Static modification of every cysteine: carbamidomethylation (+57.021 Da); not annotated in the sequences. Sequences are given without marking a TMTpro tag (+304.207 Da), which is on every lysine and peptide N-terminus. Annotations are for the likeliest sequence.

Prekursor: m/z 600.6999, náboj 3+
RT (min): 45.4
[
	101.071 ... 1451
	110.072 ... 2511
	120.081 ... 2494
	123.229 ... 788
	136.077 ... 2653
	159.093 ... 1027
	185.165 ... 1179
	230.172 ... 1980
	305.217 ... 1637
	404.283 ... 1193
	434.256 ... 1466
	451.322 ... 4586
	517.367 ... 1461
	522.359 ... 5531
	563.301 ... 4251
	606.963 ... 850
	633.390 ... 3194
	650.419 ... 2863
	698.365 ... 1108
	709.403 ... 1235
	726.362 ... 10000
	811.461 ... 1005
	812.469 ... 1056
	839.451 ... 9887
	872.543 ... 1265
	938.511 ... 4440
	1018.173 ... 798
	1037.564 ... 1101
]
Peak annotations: 451.322 y1 | 522.359 y2 | 650.419 y3 | 434.256 b1 | 563.301 b2 | 726.362 b3 | 839.451 b4 | 938.511 b5 | 633.390 y3-NH3 | 698.365 a3 | 101.071 imm. Q | 136.077 imm. Y | 305.217 cleaved tag
Proposed peptides:
1) EEYLVVIQAK (secure)
Precursor mass error: +4.9 ppm
Explained intensity: 73%
Bonds covered: 8 of 9
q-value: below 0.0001
Observed mass: 1799.078 Da

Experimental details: The biological source of the sample is Mus musculus. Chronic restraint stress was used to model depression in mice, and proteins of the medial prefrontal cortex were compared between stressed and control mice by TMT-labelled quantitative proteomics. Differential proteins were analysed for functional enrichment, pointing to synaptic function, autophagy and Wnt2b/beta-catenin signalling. Proteins were proteolysed with trypsin. The spectra were recorded on Orbitrap Fusion Lumos.